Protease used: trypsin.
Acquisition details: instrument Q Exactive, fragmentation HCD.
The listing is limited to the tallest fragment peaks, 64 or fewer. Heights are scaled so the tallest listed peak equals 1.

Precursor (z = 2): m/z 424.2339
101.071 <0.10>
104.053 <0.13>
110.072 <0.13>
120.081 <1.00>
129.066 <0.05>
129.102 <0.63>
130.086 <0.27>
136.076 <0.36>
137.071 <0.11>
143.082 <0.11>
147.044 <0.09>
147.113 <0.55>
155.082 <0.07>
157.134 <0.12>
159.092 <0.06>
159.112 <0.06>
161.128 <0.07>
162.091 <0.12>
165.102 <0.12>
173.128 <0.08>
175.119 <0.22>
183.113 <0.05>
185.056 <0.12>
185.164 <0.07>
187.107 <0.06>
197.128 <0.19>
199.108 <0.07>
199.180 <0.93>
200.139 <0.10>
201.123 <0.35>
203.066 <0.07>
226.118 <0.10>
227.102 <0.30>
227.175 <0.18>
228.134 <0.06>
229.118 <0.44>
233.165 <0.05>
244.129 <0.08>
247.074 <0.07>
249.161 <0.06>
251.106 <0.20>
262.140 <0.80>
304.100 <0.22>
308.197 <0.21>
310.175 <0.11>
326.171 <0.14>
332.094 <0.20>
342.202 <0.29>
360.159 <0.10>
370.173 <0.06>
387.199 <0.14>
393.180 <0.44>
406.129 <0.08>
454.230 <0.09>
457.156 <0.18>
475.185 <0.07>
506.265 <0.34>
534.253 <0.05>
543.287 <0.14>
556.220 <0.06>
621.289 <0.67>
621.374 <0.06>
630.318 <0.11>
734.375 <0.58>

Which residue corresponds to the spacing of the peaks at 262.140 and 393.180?
They sit 131.040 apart, and that matches methionine (M) (residue mass 131.040).

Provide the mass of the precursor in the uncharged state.
It comes to 846.453 Da, via (m/z − 1.00728) × 2.

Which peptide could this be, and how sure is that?
* ILDLMDK (near certain)

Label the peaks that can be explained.
a2 199.180, y2 262.140, y5 621.289, y1-H2O 129.102, y6 734.375, y1 147.113, y3 393.180, y4 506.265, b3 342.202, y1-NH3 130.086, b2 227.175, Imm-M 104.053, int(DLM) 360.159, y2-H2O 244.129, int(DLMD) 475.185